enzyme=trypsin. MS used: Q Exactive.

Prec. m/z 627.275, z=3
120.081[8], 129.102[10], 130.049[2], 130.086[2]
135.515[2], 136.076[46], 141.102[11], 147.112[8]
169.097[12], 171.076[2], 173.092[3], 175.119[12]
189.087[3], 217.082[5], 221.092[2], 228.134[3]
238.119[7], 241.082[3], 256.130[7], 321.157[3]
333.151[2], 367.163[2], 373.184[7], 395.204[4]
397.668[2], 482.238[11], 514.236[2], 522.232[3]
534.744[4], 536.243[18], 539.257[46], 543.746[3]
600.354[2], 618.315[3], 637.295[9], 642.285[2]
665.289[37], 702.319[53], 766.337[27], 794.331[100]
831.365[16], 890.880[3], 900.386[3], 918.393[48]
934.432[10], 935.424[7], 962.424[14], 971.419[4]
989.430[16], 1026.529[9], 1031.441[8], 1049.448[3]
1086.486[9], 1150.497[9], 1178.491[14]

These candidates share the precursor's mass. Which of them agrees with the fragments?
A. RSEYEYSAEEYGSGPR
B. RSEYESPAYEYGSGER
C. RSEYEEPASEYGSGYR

Which one? C, RSEYEEPASEYGSGYR. Per candidate, the matched b and y ions number 5 for A, 6 for B and 19 for C.

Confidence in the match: confident
Matched peaks: b6 = 794.33 | y6 = 702.32 | y8 = 918.39 | y5 = 539.26 | imm(Y) = 136.08 | b5 = 665.29 | a6 = 766.34 | b4 = 536.24 | y7 = 831.37 | y9 = 989.43 | b10 = 1178.49 | b8 = 962.42 | int(PA) = 169.10 | y1 = 175.12 | int(PA-CO) = 141.10 | y4 = 482.24 | a8 = 934.43 | a5 = 637.30 | y10 = 1086.49 | a10 = 1150.50 | b9-H2O = 1031.44 | int(PAS) = 256.13 | b3 = 373.18 | int(PAS-H2O) = 238.12 | int(SE) = 217.08 | y10-H2O++ = 534.74 | y3 = 395.20 | y9-H2O = 971.42 | b9 = 1049.45 | y5-NH3 = 522.23 | int(SE-CO) = 189.09 | y2-NH3 = 321.16 | y10++ = 543.75 | y8-H2O = 900.39 | int(YG) = 221.09 | b6++ = 397.67 | b5++ = 333.15